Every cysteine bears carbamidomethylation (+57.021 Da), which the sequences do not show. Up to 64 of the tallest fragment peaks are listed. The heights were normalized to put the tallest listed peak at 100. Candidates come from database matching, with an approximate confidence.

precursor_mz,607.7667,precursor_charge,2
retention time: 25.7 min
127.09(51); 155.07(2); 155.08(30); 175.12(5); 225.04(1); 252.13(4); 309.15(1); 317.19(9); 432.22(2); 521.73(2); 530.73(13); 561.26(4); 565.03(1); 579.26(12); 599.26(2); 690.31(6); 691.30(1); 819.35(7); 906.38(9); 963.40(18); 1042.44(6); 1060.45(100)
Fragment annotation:
  175.12 y1+
  317.19 y3+
  432.22 y4+
  561.26 y5+
  690.31 y6+
  819.35 y7+
  906.38 y8+
  963.40 y9+
  1060.45 y10+
  530.73 y10++
  579.26 y11++
  155.08 b2+
  252.13 b3+
  309.15 b4+
  1042.44 y10-H2O+
  521.73 y10-H2O++
  127.09 a2+
  599.26 precursor-NH3++
Matches:
1) GPPGSEEEDAAR - 0.99
Chemical formula: C48H75N15O22 | Calculated mass: 1213.5211 Da | Precursor mass error: -1.9 ppm | Intensity explained: 98% | From protein: AT-rich interactive domain-containing protein 3A (ARID3A, Q99856) | Protein positions: 84-95 | Organism: Homo sapiens

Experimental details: Species sampled: Homo sapiens. Fragmentation | HCD.